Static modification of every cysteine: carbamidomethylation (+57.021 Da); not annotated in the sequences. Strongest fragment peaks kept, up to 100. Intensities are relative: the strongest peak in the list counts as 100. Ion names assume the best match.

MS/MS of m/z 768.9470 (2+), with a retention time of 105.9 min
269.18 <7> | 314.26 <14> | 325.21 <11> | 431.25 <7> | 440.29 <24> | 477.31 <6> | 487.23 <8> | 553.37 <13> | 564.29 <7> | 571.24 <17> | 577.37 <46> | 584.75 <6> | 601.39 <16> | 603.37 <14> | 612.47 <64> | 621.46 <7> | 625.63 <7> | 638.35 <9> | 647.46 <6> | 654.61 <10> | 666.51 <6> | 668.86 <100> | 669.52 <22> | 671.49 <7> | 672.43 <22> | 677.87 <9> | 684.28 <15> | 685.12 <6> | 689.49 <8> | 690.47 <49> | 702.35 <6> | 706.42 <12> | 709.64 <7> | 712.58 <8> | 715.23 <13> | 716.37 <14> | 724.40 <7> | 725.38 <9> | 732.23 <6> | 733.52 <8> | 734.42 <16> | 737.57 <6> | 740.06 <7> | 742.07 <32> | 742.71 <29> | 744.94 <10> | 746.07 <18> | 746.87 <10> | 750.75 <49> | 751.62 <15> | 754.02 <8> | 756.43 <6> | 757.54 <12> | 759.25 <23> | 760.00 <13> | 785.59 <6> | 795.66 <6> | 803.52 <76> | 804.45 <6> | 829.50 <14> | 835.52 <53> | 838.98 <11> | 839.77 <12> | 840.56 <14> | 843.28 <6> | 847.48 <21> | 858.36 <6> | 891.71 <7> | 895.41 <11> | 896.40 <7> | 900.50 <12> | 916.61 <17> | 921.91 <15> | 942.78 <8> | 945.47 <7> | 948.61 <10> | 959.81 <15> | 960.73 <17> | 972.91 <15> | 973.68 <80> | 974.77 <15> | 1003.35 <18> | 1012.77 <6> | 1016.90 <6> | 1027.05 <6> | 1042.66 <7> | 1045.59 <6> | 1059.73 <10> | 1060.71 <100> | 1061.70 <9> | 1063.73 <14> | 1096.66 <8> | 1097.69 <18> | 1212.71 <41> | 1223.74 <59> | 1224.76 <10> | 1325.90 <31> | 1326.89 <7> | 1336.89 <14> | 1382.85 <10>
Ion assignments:
* 325.21 = y3 +IGK[+8.0142]
* 440.29 = y4 +D
* 577.37 = y5 +H
* 690.47 = y6 +L
* 803.52 = y7 +I
* 916.61 = y8 +I
* 973.68 = y9 +G
* 1060.71 = y10 +S
* 1223.74 = y11 +Y
* 612.47 = y11 2+
* 1336.89 = y12 +L
* 668.86 = y12 2+
* 314.26 = b3 +SLL
* 477.31 = b4 +Y
* 564.29 = b5 +S
* 621.46 = b6 +G
* 734.42 = b7 +I
* 847.48 = b8 +I
* 960.73 = b9 +L
* 1097.69 = b10 +H
* 1212.71 = b11 +D
* 1325.90 = b12 +I
* 1382.85 = b13 +G
* 672.43 = y6-H2O
* 785.59 = y7-H2O
* 1042.66 = y10-H2O
* 603.37 = b6-H2O
* 829.50 = b8-H2O
* 706.42 = a7
* 760.00 = prec-H2O 2+
* 804.45 = y7 isotope
* 974.77 = y9 isotope
* 1061.70 = y10 isotope
* 1224.76 = y11 isotope
* 1326.89 = b12 isotope
Ranked matches:
- SLLYSGIILHDIGK[+8.0142] 99%
Molecular formula: C65[13C]6H117N15[15N]2O20 | Mass error: -0.5 ppm | Bonds covered: 12 of 13 | Species: Staphylococcus aureus

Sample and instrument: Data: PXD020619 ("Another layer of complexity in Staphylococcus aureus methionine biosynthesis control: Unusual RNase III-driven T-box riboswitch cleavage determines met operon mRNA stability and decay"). The sample comes from Staphylococcus aureus subsp. aureus str. Newman. Enzyme used for proteolysis: trypsin. Spectra were acquired by CID fragmentation. MS2 resolution: low (0.5 m/z tolerance).